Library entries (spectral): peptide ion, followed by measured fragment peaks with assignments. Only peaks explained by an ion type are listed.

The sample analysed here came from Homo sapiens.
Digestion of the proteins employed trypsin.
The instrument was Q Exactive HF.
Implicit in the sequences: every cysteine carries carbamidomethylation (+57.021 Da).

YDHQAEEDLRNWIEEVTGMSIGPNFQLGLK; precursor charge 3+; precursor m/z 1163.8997
147.112; 8.8 [y1]
212.102; 4.4 [int. PN]
260.196; 5.2 [y2]
266.124; 14.1 [int. HQ]
317.217; 18.9 [y3]
398.144; 13.6 [b3-H2O]
416.152; 30.4 [b3]
430.302; 21.0 [y4]
516.223; 4.7 [a4]
526.199; 4.9 [b4-H2O]
544.211; 25.7 [b4]
558.362; 10.1 [y5]
615.251; 16.7 [b5]
657.337; 7.3 [int. PNFQLG]
686.296; 7.3 [b11++]
705.428; 8.9 [y6]
744.287; 9.6 [b6]
779.337; 14.7 [b12++]
835.881; 14.4 [b13++]
873.323; 4.6 [b7]
900.394; 16.8 [b14++]
916.527; 36.1 [y8]
955.922; 4.8 [b15-H2O++]
964.923; 45.5 [b15++]
973.544; 100.0 [y9]
988.358; 18.6 [b8]
1014.460; 21.6 [b16++]
1055.970; 7.1 [b17-H2O++]
1056.482; 14.4 [b17-NH3++]
1064.980; 8.1 [b17++]
1084.485; 11.6 [b18-H2O++]
1086.633; 25.0 [y10]
1093.493; 12.6 [b18++]
1159.008; 6.5 [b19++]
1173.660; 41.2 [y11]
1193.534; 8.6 [b20-H2O++]
1202.539; 5.1 [b20++]
1250.554; 5.6 [b21-NH3++]
1251.651; 9.7 [y22++]
1257.561; 7.0 [b10]
1304.703; 13.0 [y12]
1361.724; 38.7 [y13]
1371.604; 4.7 [b11]
1462.769; 42.6 [y14]
1473.724; 8.3 [y26++]
1474.225; 16.6 [y26++ isotope]
1530.716; 5.1 [b26++]
1557.667; 5.5 [b12]
1561.837; 8.9 [y15]
1670.765; 9.8 [b13]
1690.891; 5.9 [y16]
1799.810; 5.3 [b14]
1819.923; 8.0 [y17]
1928.852; 5.3 [b15]
2215.113; 6.1 [y20-H2O]
Estimated probability: 99%

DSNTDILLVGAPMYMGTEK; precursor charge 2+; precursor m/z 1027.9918
147.112; 11.9 [y1]
199.180; 5.7 [int. IL-CO]
202.081; 3.7 [int. SN]
216.097; 11.3 [int. NT]
226.118; 3.6 [int. GAP]
227.176; 11.1 [int. IL]
258.145; 4.7 [y2-H2O]
276.155; 3.5 [y2]
325.186; 4.1 [int. VGAP]
331.126; 8.3 [int. NTD]
342.202; 10.9 [int. DIL]
392.164; 10.4 [int. PMY]
400.145; 9.2 [b4-H2O]
418.157; 17.2 [b4]
434.225; 26.4 [y4]
444.210; 3.4 [int. NTDI]
455.286; 3.9 [int. DILL]
515.167; 15.5 [b5-H2O]
516.160; 9.8 [b5-NH3]
533.182; 23.6 [b5]
565.261; 31.0 [y5]
628.257; 15.8 [b6-H2O]
629.243; 10.7 [b6-NH3]
646.265; 20.3 [b6]
728.327; 18.9 [y6]
741.348; 10.1 [b7-H2O]
742.329; 15.7 [b7-NH3]
759.354; 20.7 [b7]
855.407; 4.9 [b8-NH3]
872.431; 10.7 [b8]
938.394; 10.8 [y8-H2O]
956.417; 69.9 [y8]
1084.479; 100.0 [y10]
1183.542; 40.0 [y11]
1296.637; 32.5 [y12]
1409.718; 23.0 [y13]
Estimated probability: 99%